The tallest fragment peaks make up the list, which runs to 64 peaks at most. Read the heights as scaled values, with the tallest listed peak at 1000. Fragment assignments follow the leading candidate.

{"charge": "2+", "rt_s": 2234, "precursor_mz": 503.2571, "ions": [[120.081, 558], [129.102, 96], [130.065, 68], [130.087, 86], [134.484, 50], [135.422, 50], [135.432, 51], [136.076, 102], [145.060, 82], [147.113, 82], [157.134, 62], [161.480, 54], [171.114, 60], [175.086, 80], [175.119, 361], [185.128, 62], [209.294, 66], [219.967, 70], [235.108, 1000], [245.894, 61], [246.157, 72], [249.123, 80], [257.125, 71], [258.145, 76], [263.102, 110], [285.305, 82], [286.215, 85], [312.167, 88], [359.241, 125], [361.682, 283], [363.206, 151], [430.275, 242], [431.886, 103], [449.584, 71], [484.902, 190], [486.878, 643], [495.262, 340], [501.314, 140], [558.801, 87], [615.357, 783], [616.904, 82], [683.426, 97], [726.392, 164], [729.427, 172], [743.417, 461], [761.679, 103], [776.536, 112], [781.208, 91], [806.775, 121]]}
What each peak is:
immonium F	120.081
int(AL-CO)	157.134
y1	175.119
int(AL)	185.128
a2	235.108
y2	246.157
int(NAA)	257.125
b2	263.102
y3	359.241
y4	430.275
y5	501.314
y6	615.357
y7-NH3	726.392
y7	743.417
Assignment: DFQNAALAR
Posterior probability: 0.90
Explained intensity: 51%
Bond coverage: 7 of 8
Protein: Formate acetyltransferase (THSYN_11535, A0A2K8U909)

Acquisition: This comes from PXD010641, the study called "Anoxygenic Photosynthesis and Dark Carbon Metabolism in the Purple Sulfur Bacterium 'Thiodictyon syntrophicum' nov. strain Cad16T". Sample source (organism): Candidatus Thiodictyon syntrophicum str. Cad16. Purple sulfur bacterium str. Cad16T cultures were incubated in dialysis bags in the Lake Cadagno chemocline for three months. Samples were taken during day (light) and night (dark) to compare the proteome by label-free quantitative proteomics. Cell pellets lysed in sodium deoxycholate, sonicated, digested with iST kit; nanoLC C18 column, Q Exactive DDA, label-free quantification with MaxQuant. Conditions of this sample: strain: Cad16T; genome: GCA_002813775.1; material: cells from in situ dialysis bag culture; medium: autotrophic Pfennig's medium II; setting: Lake Cadagno chemocline, in situ. Proteins were proteolysed with trypsin. The peptide ions were fragmented by HCD; the mass spectrometer was Q Exactive.